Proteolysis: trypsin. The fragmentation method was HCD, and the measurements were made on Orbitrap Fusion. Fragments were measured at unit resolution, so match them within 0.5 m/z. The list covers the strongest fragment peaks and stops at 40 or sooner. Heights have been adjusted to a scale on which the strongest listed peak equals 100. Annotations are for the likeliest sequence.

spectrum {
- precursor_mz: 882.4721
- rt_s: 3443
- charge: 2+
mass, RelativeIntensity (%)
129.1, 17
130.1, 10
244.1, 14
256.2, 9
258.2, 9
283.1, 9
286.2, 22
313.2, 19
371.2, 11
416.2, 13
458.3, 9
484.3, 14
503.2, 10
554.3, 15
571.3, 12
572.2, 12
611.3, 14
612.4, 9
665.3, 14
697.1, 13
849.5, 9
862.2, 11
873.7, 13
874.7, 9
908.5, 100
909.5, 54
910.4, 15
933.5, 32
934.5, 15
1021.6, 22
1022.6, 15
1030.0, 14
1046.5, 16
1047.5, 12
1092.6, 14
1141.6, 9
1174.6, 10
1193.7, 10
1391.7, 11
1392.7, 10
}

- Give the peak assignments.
  244.1 (y2 +PK), 554.3 (y6), 611.3 (y7 +G), 908.5 (y10 +PAE), 1021.6 (y11 +L), 1092.6 (y12 +A), 1193.7 (y13 +T), 1391.7 (y15 +PT), 286.2 (b2 +VW), 571.3 (b5 +SPT), 129.1 (y1-18), 258.2 (a2), 873.7 (precursor-18^2), 909.5 (y10 isotope), 1022.6 (y11 isotope), 1392.7 (y15 isotope)

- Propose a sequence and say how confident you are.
  VWSPTTALPAEGPAAAPK
P(correct): 99%
Competing matches: none

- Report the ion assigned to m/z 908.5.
  That's y10 at m/z 908.5, in other words the last 10 residues (PAEGPAAAPK), charge 1+.